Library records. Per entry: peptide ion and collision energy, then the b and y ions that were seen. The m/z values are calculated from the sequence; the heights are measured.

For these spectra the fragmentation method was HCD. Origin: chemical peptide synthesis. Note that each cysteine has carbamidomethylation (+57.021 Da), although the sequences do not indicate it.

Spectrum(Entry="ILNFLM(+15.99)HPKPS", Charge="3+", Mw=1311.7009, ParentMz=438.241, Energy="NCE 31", peaks=[(203.103, 100, "y2"), (214.629, 1, "y4^2"), (227.175, 15, "b2"), (283.158, 2, "y5^2"), (331.198, 9, "y3"), (341.218, 3, "b3"), (356.676, 3, "y6^2"), (413.218, 6, "y7^2"), (428.250, 34, "y4"), (486.752, 14, "y8^2"), (488.287, 2, "b4"), (543.774, 19, "y9^2"), (565.309, 13, "y5"), (600.316, 11, "y10^2"), (712.345, 18, "y6"), (825.429, 22, "y7"), (885.465, 3, "b7"), (972.497, 10, "y8"), (1086.540, 2, "y9")])

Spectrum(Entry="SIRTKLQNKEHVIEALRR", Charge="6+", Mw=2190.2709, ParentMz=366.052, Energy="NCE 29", peaks=[(175.119, 23, "y1"), (179.116, 1, "b3^2"), (201.123, 3, "b2"), (222.656, 1, "y3^2"), (258.174, 20, "y4^2"), (286.184, 2, "y7^3"), (293.687, 1, "b5^2"), (322.696, 47, "y5^2"), (331.220, 1, "y2"), (331.870, 11, "y8^3"), (350.229, 3, "b6^2"), (357.224, 3, "b3"), (374.884, 2, "y9^3"), (379.238, 100, "y6^2"), (414.259, 2, "b7^2"), (417.582, 5, "y10^3"), (428.772, 47, "y7^2"), (445.921, 31, "b11^3"), (455.597, 5, "y11^3"), (458.272, 2, "b4"), (471.280, 2, "b8^2"), (478.944, 4, "b12^3"), (497.301, 21, "y8^2"), (515.341, 3, "y4"), (516.639, 1, "b13^3"), (535.978, 3, "y13^3"), (561.823, 12, "y9^2"), (586.367, 7, "b5"), (625.870, 4, "y10^2"), (644.384, 4, "y5"), (668.378, 2, "b11^2"), (682.891, 2, "y11^2"), (699.451, 1, "b6"), (757.468, 1, "y6"), (856.536, 1, "y7")])

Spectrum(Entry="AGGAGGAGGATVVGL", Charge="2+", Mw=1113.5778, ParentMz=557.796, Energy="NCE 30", peaks=[(129.066, 7, "b2"), (132.102, 47, "y1"), (186.087, 6, "b3"), (189.123, 100, "y2"), (257.124, 5, "b4"), (288.192, 25, "y3"), (314.146, 5, "b5"), (371.167, 5, "b6"), (387.260, 2, "y4"), (442.204, 7, "b7"), (499.226, 3, "b8"), (556.247, 4, "b9"), (559.345, 2, "y6"), (627.284, 10, "b10"), (827.401, 25, "b12"), (926.469, 9, "b13"), (983.490, 6, "b14")])

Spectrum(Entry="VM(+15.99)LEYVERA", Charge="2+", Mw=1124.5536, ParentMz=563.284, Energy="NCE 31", peaks=[(246.156, 5, "y2"), (247.111, 36, "b2"), (360.195, 7, "b3"), (375.199, 7, "y3"), (474.267, 11, "y4"), (489.238, 3, "b4"), (513.750, 5, "y8^2"), (637.330, 35, "y5"), (766.373, 40, "y6"), (879.457, 100, "y7"), (1026.492, 7, "y8")])

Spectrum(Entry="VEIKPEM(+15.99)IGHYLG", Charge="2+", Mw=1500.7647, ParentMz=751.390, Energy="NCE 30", peaks=[(189.123, 3, "y2"), (229.118, 100, "b2"), (342.202, 22, "b3"), (352.187, 7, "y3"), (470.297, 4, "b4"), (489.246, 10, "y4"), (516.745, 7, "y9^2"), (546.267, 10, "y5"), (575.800, 67, "b10^2"), (580.792, 15, "y10^2"), (637.334, 22, "y11^2"), (657.332, 53, "b11^2"), (659.351, 4, "y6"), (701.855, 4, "y12^2"), (713.874, 19, "b12^2"), (806.387, 5, "y7"), (956.512, 5, "b8"), (1013.534, 11, "b9"), (1032.482, 72, "y9"), (1150.593, 6, "b10"), (1160.577, 10, "y10"), (1273.661, 5, "y11")])

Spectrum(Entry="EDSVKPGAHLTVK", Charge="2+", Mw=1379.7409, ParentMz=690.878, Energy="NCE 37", peaks=[(147.113, 35, "y1"), (245.077, 32, "b2"), (246.181, 13, "y2"), (332.109, 37, "b3"), (347.229, 19, "y3"), (460.313, 10, "y4"), (461.225, 18, "b9^2"), (475.793, 11, "y9^2"), (568.291, 8, "b11^2"), (597.372, 7, "y5"), (626.356, 10, "y12^2"), (725.430, 10, "y7"), (822.483, 100, "y8"), (950.578, 23, "y9")])

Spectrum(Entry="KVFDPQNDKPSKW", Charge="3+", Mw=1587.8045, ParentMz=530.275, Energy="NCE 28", peaks=[(205.097, 16, "y1"), (228.171, 6, "b2"), (259.142, 1, "y4^2"), (294.163, 1, "b5^2"), (323.190, 4, "y5^2"), (333.192, 3, "y2"), (375.239, 3, "b3"), (380.703, 2, "y6^2"), (415.214, 1, "b7^2"), (420.224, 1, "y3"), (437.725, 2, "y7^2"), (472.727, 1, "b8^2"), (490.266, 32, "b4"), (501.754, 1, "y8^2"), (517.277, 20, "y4"), (550.280, 100, "y9^2"), (585.301, 1, "b10^2"), (587.319, 1, "b5"), (607.794, 10, "y10^2"), (628.817, 2, "b11^2"), (645.372, 4, "y5"), (681.328, 37, "y11^2"), (692.865, 19, "b12^2"), (715.377, 3, "b6"), (730.862, 22, "y12^2"), (760.399, 2, "y6"), (829.420, 1, "b7"), (874.442, 6, "y7"), (944.447, 3, "b8"), (1002.500, 1, "y8"), (1072.542, 1, "b9"), (1099.553, 3, "y9"), (1214.580, 1, "y10"), (1256.627, 1, "b11")])

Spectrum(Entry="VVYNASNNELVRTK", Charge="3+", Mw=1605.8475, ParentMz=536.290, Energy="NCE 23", peaks=[(147.113, 1, "y1"), (199.144, 18, "b2"), (248.160, 1, "y2"), (308.711, 1, "y5^2"), (362.207, 1, "b3"), (373.232, 1, "y6^2"), (404.262, 1, "y3"), (430.253, 1, "y7^2"), (476.250, 1, "b4"), (487.275, 1, "y8^2"), (503.330, 1, "y4"), (530.791, 3, "y9^2"), (547.287, 1, "b5"), (566.309, 5, "y10^2"), (616.414, 1, "y5"), (623.331, 11, "y11^2"), (704.863, 100, "y12^2"), (748.362, 1, "b7"), (754.397, 10, "y13^2"), (859.500, 1, "y7"), (973.543, 1, "y8"), (991.448, 1, "b9"), (1060.575, 1, "y9"), (1131.612, 1, "y10")])

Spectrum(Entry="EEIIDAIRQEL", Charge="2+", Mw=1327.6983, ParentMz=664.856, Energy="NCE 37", peaks=[(132.102, 4, "y1"), (259.092, 73, "b2"), (372.177, 11, "b3"), (389.203, 2, "y3"), (545.304, 21, "y4"), (658.388, 17, "y5"), (729.425, 56, "y6"), (844.452, 100, "y7"), (940.510, 6, "b8"), (957.536, 63, "y8"), (1068.568, 1, "b9"), (1070.620, 21, "y9"), (1197.611, 1, "b10"), (1199.663, 1, "y10")])

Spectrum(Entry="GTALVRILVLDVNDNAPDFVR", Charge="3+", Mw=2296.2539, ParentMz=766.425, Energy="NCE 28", peaks=[(175.119, 28, "y1"), (317.171, 11, "y5^2"), (421.256, 10, "y3"), (462.305, 9, "b9^2"), (576.361, 14, "b11^2"), (633.336, 100, "y5"), (704.373, 40, "y6"), (711.451, 11, "b7"), (740.430, 9, "b14^2"), (818.416, 35, "y7"), (824.535, 35, "b8"), (832.970, 18, "b16^2"), (923.604, 41, "b9"), (928.505, 24, "y16^2"), (933.442, 35, "y8"), (1036.688, 16, "b10"), (1047.485, 47, "y9"), (1151.715, 55, "b11"), (1250.783, 11, "b12"), (1261.581, 13, "y11")])

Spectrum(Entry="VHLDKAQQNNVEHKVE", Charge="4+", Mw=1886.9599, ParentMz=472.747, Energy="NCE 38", peaks=[(148.060, 56, "y1"), (237.135, 100, "b2"), (247.129, 11, "y2"), (256.645, 15, "y4^2"), (321.166, 2, "y5^2"), (332.692, 1, "b6^2"), (350.219, 19, "b3"), (366.184, 21, "y9^3"), (370.701, 4, "y6^2"), (375.224, 45, "y3"), (396.722, 2, "b7^2"), (460.751, 4, "b8^2"), (465.246, 14, "b4"), (505.255, 2, "b13^3"), (512.283, 41, "y4"), (517.773, 8, "b9^2"), (547.953, 2, "b14^3"), (548.773, 3, "y9^2"), (574.794, 8, "b10^2"), (593.341, 6, "b5"), (624.328, 4, "b11^2"), (641.325, 16, "y5"), (664.378, 2, "b6"), (740.394, 6, "y6"), (821.426, 3, "b14^2"), (854.437, 2, "y7"), (968.480, 2, "y8")])

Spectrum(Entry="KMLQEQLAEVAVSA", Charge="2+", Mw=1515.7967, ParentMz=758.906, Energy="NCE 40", peaks=[(177.087, 72, "y2"), (276.155, 5, "y3"), (373.227, 7, "b3"), (436.239, 14, "b7^2"), (471.758, 6, "b8^2"), (501.285, 11, "b4"), (630.328, 15, "b5"), (758.387, 54, "b6"), (871.471, 47, "b7"), (942.508, 45, "b8"), (1071.550, 100, "b9"), (1170.619, 11, "b10"), (1241.656, 5, "b11")])

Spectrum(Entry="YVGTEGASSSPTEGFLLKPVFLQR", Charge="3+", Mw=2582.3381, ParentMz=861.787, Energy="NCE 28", peaks=[(175.119, 19, "y1"), (263.139, 49, "b2"), (320.160, 19, "b3"), (421.208, 16, "b4"), (550.251, 12, "b5"), (678.309, 9, "b7"), (759.451, 51, "y6"), (822.977, 40, "y14^2"), (866.493, 29, "y15^2"), (887.546, 11, "y7"), (910.009, 51, "y16^2"), (953.525, 79, "y17^2"), (989.044, 26, "y18^2"), (1017.555, 100, "y19^2"), (1082.076, 57, "y20^2"), (1132.600, 14, "y21^2"), (1161.110, 71, "y22^2")])

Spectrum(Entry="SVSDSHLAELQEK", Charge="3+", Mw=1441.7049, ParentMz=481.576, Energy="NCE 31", peaks=[(147.113, 10, "y1"), (187.108, 20, "b2"), (276.155, 7, "y2"), (404.214, 4, "y3"), (484.264, 14, "y8^2"), (517.298, 7, "y4"), (527.780, 20, "y9^2"), (585.293, 6, "y10^2"), (628.810, 100, "y11^2"), (646.341, 7, "y5"), (678.344, 4, "y12^2"), (717.378, 25, "y6"), (830.462, 19, "y7"), (967.521, 1, "y8")])